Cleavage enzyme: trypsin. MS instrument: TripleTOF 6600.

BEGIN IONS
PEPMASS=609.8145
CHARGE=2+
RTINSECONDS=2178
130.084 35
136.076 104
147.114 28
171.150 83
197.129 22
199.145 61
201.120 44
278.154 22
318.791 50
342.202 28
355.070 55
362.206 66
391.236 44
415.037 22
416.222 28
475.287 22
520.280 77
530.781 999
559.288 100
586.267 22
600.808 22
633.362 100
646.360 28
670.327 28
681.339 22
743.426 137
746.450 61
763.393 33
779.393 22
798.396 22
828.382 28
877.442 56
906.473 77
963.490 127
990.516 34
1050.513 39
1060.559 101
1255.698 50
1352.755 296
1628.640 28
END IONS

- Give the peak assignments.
  147.11 is y1 +K; 278.15 is y2 +M; 391.24 is y3 +L; 520.28 is y4 +E; 633.36 is y5 +I; 746.45 is y6 +L; 906.47 is y7 +C[Carbamidomethyl]; 963.49 is y8 +G; 1060.56 is y9 +P; 530.78 is y9 2+; 559.29 is y10 2+ +G; 586.27 is b6; 828.38 is b8 +IE; 130.08 is y1-NH3; 681.34 is b7-H2O; 600.81 is precursor-H2O 2+; 670.33 is int PGC[Carbamidomethyl]LIE

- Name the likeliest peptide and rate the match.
  TGPGC[Carbamidomethyl]LIELMK (secure)

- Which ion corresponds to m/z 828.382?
  The peak at m/z 828.382 is assigned to b8, which represents the first 8 residues (TGPGCLIE), charge 1+.

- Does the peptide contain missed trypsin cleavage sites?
  None were missed.